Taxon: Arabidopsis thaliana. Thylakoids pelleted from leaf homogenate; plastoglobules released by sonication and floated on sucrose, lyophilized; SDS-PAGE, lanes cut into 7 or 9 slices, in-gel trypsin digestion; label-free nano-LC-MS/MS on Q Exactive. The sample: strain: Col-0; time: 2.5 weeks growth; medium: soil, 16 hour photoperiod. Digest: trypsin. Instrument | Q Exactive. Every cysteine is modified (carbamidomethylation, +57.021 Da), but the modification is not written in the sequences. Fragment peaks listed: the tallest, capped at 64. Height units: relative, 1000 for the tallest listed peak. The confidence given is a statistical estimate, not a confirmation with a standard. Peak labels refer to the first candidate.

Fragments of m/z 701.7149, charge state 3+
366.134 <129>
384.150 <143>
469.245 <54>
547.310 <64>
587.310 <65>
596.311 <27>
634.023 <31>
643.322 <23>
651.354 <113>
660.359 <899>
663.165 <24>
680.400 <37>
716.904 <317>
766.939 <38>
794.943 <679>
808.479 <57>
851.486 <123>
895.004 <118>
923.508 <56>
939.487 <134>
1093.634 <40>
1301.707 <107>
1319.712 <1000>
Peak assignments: 808.479 y7, 923.508 y8, 547.310 y10++, 1319.712 y12, 660.359 y12++, 716.904 y13++, 794.943 y15++, 851.486 y16++, 895.004 y17++, 1301.707 y12-H2O, 651.354 y12-H2O++, 384.150 b4-H2O
Best hit: EGQSIGVIPEGIDKNGKPHK (0.90)
Error: +5.2 ppm
Matched intensity: 86%
Bonds covered: 8 of 19
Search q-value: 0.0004
Order taken from the database: E1-Q3, G6-V7, P9-E10, G11-I12, K14-K20